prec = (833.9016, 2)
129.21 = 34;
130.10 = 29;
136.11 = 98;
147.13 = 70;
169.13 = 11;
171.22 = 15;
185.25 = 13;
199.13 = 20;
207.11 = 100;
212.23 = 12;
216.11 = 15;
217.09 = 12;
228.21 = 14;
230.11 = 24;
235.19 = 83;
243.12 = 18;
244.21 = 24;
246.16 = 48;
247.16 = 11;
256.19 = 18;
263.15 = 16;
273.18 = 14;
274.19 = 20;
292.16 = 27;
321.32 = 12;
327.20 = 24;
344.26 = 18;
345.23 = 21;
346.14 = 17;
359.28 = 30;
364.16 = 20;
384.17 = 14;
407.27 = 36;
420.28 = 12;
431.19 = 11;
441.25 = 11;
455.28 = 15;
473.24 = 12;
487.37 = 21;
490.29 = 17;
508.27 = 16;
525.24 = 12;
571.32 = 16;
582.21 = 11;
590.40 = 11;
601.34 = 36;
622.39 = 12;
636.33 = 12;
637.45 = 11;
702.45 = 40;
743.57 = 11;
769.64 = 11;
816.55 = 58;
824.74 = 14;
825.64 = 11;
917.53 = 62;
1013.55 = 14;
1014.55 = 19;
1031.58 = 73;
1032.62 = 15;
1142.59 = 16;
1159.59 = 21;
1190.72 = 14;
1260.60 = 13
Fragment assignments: 207.11 = a2; 235.19 = b2; 1031.58 = y9; 147.13 = y1; 917.53 = y8; 816.55 = y7; 246.16 = y2; 702.45 = y6; 601.34 = y5; 407.27 = b4; 129.21 = y1-18; 359.28 = y3; 292.16 = b3; 487.37 = y4; 1159.59 = y10; 274.19 = b3-18; 1014.55 = y9-17; 490.29 = b5-18; 1142.59 = y10-17; 508.27 = b5; 1032.62 = y9 iso1; 1013.55 = y9-18; 228.21 = y2-18; 1260.60 = y11; 636.33 = b6
Possible identities: {"YAGDTQNTNTNQLVK": "99%"}
PTMs: none
Error: -4.3 ppm
Share of listed intensity explained: 57%
Cleavages seen: 13 of 14
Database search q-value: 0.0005
Measured neutral mass: 1665.789 Da
Peptide ends: one end was not made by the enzyme

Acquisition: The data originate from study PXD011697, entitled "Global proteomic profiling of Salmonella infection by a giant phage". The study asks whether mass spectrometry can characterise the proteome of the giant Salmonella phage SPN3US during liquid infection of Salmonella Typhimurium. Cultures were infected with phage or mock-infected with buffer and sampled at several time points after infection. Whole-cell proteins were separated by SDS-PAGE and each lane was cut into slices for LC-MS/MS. Experimental condition: organism: Salmonella enterica serovar Typhimurium; material: cells; medium: M9CA medium with glucose. Digestion: trypsin. Tandem mass spectra were obtained on Orbitrap Fusion Lumos. Fragments were measured at unit resolution, so match them within 0.5 m/z.